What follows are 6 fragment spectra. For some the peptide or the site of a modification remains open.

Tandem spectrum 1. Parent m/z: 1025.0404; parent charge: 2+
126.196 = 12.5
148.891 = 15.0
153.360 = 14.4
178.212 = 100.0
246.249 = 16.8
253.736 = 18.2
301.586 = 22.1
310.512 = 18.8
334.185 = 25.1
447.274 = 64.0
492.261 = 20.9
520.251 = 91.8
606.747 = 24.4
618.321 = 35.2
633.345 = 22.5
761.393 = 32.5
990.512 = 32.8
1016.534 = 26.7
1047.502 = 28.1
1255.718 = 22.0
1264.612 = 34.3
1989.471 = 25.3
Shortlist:
  (-17.03)-QSLAHLQTQLNTLTNQQK | 90%
Molecular formula: C87H145N27O30 | Precursor mass error: +0.6 ppm | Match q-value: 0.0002 | Protein: Gamma-taxilin (LOC113499300, A0A7E5W4D6) | Location: 414-431 | Residues whose order the peaks leave open: Q1-H5, L6-Q7, T8-L13, T14-K18
Assignments:
ion	m/z
b(5)	520.251
y(5)	618.321
b(7)	761.393
prec-NH3++	1016.534

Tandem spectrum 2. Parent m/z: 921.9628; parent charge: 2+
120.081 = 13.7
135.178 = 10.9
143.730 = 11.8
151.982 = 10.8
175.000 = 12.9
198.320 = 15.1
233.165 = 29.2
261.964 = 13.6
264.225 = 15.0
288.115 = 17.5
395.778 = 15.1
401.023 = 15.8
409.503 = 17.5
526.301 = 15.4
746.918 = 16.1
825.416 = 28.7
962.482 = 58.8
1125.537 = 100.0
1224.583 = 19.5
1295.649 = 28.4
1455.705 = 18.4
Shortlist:
  LFDTAAVYHNEGHLQK | 90%
Molecular formula: C83H123N23O25 | Precursor mass error: +2.7 ppm | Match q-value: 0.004 | Protein: Uncharacterized protein LOC113495977 (LOC113495977, A0A7E5VRM7) | Location: 52-67 | Residues whose order the peaks leave open: L1-A5, A6-V7, N10-K16
Assignments:
ion	m/z
y(9)	1125.537
y(8)	962.482
a(2)	233.165
y(7)	825.416
y(11)	1295.649
Imm-F	120.081

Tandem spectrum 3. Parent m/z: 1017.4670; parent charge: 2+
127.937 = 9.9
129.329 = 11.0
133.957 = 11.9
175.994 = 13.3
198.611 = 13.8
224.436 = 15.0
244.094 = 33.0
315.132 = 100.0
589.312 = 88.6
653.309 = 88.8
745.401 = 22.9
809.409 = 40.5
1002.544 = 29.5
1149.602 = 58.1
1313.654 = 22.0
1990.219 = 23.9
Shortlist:
  NEAIDDYFSAVGVPYM(+15.99)AR | 60%
Assignments:
ion	m/z
b(3)	315.132
y(5)	653.309
y(5)-CH4SO	589.312
y(11)-CH4SO	1149.602
y(7)	809.409
b(2)	244.094
y(7)-CH4SO	745.401

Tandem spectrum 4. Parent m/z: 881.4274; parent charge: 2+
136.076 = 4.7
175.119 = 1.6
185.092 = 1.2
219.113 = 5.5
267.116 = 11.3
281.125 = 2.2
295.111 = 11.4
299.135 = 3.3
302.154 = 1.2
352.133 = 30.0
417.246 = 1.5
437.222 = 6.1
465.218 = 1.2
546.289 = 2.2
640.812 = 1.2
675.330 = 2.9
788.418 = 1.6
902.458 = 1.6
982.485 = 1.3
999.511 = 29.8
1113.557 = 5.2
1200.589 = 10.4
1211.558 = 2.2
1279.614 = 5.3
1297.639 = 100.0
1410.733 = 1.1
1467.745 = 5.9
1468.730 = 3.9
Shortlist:
  YMGLPSNPNLEELER | 99%
Molecular formula: C76H120N20O26S | Precursor mass error: -0.0 ppm | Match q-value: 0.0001 | Residues whose order the peaks leave open: Y1-M2, L13-E14
Assignments:
ion	m/z
y(11)	1297.639
b(3)	352.133
y(8)	999.511
b(2)	295.111
a(2)	267.116
y(10)	1200.589
a(4)	437.222
y(13)	1467.745
y(9)	1113.557
Imm-Y	136.076
PSN internal	299.135
y(5)	675.330
PSN-H2O internal	281.125
y(4)	546.289
y(1)	175.119
y(6)	788.418
y(7)	902.458
y(3)	417.246
y(8)-NH3	982.485
b(4)	465.218
MGL internal	302.154
PS internal	185.092
y(11)-NH3++	640.812
y(12)	1410.733

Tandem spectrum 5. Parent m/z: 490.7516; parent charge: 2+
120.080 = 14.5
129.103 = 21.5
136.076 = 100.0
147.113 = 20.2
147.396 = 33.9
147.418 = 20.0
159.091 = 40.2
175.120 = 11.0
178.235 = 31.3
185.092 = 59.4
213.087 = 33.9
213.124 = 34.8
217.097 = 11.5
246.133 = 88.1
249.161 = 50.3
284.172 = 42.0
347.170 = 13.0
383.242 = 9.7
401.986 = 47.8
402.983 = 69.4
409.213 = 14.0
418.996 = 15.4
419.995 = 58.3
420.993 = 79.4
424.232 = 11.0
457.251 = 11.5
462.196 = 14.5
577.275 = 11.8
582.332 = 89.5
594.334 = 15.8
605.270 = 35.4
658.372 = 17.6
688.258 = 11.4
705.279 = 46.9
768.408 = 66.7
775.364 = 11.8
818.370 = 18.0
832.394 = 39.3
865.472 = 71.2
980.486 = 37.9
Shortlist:
  DPWAQVHK | 99%
Molecular formula: C45H65N13O12 | Precursor mass error: +1.1 ppm | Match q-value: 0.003 | Residues whose order the peaks leave open: A4-Q5
Assignments:
ion	m/z
y(5)	582.332
y(7)	865.472
y(6)	768.408
a(2)	185.092
y(2)	284.172
Imm-W	159.091
b(2)	213.087
y(1)-H2O	129.103
y(1)	147.113
y(3)	383.242

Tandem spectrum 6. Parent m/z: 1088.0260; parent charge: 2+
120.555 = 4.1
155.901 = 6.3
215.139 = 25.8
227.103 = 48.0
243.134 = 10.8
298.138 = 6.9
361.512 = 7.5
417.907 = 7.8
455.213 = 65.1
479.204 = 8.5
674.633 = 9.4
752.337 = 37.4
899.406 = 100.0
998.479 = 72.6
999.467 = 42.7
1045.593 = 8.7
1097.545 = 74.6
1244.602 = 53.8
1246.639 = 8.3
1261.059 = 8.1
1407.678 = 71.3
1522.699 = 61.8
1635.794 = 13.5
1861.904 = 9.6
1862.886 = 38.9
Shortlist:
  ELAPELDYFVVFSSVSC(+57.02)GR | 99%
Molecular formula: C98H147N23O31S | Precursor mass error: +0.9 ppm | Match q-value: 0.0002 | Protein: Fatty acid synthase (LOC113498344, A0A7E5W0P0) | Location: 1906-1924 | Residues whose order the peaks leave open: E1-L2, P4-E5, S13-V15, S16-R19
Assignments:
ion	m/z
y(8)	899.406
y(10)	1097.545
y(9)	998.479
y(12)	1407.678
PELD internal	455.213
y(13)	1522.699
y(11)	1244.602
PE internal	227.103
y(7)	752.337
a(2)	215.139
y(14)	1635.794
b(2)	243.134
y(16)	1861.904
y(4)	479.204

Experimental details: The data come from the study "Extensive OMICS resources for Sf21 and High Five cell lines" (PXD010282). Species in the dataset: Spodoptera frugiperda and Trichoplusia ni. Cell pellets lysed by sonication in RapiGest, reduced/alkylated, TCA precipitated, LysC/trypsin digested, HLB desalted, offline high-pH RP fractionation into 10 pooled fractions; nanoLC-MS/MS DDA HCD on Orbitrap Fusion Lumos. Enzyme used for proteolysis: trypsin. The software merged each recognised isotope cluster into one peak at charge 1.